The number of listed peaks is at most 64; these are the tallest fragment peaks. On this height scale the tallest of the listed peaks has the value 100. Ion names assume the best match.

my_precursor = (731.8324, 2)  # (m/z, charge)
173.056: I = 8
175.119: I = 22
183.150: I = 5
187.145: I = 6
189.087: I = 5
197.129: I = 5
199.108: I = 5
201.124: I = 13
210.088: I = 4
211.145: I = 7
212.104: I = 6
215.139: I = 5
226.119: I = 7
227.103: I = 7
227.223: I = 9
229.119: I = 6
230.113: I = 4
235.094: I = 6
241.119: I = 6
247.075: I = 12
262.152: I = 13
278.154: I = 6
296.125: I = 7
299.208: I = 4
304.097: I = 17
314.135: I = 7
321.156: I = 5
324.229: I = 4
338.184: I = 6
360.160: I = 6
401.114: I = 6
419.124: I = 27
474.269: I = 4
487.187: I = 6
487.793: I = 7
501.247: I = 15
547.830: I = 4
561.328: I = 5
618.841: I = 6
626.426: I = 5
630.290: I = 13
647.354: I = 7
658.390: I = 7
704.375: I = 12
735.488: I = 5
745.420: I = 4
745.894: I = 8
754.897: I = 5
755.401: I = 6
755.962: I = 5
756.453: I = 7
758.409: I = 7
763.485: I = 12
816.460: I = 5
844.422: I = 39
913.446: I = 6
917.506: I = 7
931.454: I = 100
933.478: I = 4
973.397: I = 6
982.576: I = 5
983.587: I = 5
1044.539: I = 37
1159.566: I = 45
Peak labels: 175.119 is y1 +R, 338.184 is y2 +Y, 501.247 is y3 +Y, 630.290 is y4 +E, 844.422 is y6 +LT, 931.454 is y7 +S, 1044.539 is y8 +L, 1159.566 is y9 +D, 173.056 is b2 +DG, 304.097 is b3 +M, 419.124 is b4 +D, 321.156 is y2-NH3, 913.446 is y7-H2O, 401.114 is b4-H2O, 187.145 is LT-CO internal, 197.129 is LT-H2O internal, 201.124 is LS internal, 215.139 is LT internal, 229.119 is DL internal, 247.075 is MD internal, 360.160 is MDL internal
Candidate peptides: {"DGMDLSLTEYYR": "99%"}
Chemical formula: C63H95N15O23S
Calculated monoisotopic mass: 1461.6446 Da
Precursor mass error: +3.9 ppm
Share of listed intensity explained: 60%
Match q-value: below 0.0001
From protein: Rapunzel 2 (rpz2, B9VEN1)
Species: Danio rerio
Precursor neutral mass: 1461.650 Da

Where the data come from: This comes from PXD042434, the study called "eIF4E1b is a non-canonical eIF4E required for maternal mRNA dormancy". Sample source (organism): Danio rerio. Peptides were produced with trypsin as the protease. Ion dissociation was performed by HCD.